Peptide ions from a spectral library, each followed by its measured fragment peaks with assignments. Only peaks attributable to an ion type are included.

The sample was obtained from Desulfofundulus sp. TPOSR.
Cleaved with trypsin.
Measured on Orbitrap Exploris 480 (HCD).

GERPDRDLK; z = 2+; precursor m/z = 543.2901
129.103	106	y(1)-H2O
130.087	37	y(1)-NH3
147.114	57	y(1)
159.077	63	a(2)
187.072	71	b(2)
260.199	156	y(2)
343.175	155	b(3)
356.182	53	b(6)++
405.184	26	b(7)-NH3++
413.695	494	b(7)++
441.745	41	y(7)-NH3++
450.260	261	y(7)++
461.725	37	b(8)-NH3++
470.235	108	b(8)++
531.329	139	y(4)
534.286	890	precursor-H2O++
534.781	999	precursor-NH3++
555.252	207	b(5)
725.389	69	y(6)-H2O
743.405	253	y(6)
809.356	204	b(7)-NH3
826.379	27	b(7)
922.447	38	b(8)-NH3
Assignment confidence: 99%

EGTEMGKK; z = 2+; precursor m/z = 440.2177
102.055	282	a(1)
129.103	298	y(1)-H2O
130.087	140	y(1)-NH3
147.114	209	y(1)
159.076	61	a(2)
169.062	133	b(2)-H2O
186.125	189	internal GK
187.072	71	b(2)
270.111	110	b(3)-H2O
275.210	37	y(2)
317.166	49	internal MGK
332.232	329	y(3)
347.188	110	y(6)++
375.698	108	y(7)++
399.154	153	b(4)-H2O
431.212	999	precursor-H2O++
463.272	460	y(4)
574.305	143	y(5)-H2O
592.314	200	y(5)
693.364	164	y(6)
733.317	83	b(7)
750.386	163	y(7)
Assignment confidence: 99%